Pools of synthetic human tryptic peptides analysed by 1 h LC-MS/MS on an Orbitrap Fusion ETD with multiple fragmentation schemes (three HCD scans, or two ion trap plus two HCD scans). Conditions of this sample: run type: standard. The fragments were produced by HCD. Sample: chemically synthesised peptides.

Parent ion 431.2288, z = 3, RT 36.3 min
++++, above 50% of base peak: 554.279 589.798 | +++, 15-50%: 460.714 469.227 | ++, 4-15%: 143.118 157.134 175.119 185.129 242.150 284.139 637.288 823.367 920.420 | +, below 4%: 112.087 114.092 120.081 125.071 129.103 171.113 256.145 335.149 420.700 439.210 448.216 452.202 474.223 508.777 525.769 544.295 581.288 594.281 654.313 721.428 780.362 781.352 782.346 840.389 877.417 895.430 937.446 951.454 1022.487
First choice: IAGLPWYRC(+57.02)R, probability 0.99
Formula: C59H90N18O13S
Error: -0.8 ppm
Bond coverage: 8 of 9
Observed mass: 1290.665 Da
Stretches of unproven order: Y7-R8
Ion assignments: {"175.12": "y(1) +R", "335.15": "y(2) +C(+57.02)", "654.31": "y(4) +YR", "840.39": "y(5) +W", "420.70": "y(5)++", "937.45": "y(6) +P", "469.23": "y(6)++", "525.77": "y(7)++ +L", "554.28": "y(8)++ +G", "589.80": "y(9)++ +A", "185.13": "b(2) +IA", "242.15": "b(3) +G", "474.22": "y(3)-NH3", "637.29": "y(4)-NH3", "823.37": "y(5)-NH3", "920.42": "y(6)-NH3", "460.71": "y(6)-NH3++", "581.29": "y(9)-NH3++", "157.13": "a(2)", "143.12": "int(GL-CO)", "171.11": "int(GL)", "256.15": "int(PW-CO)", "284.14": "int(PW)", "112.09": "imm R-NH3"}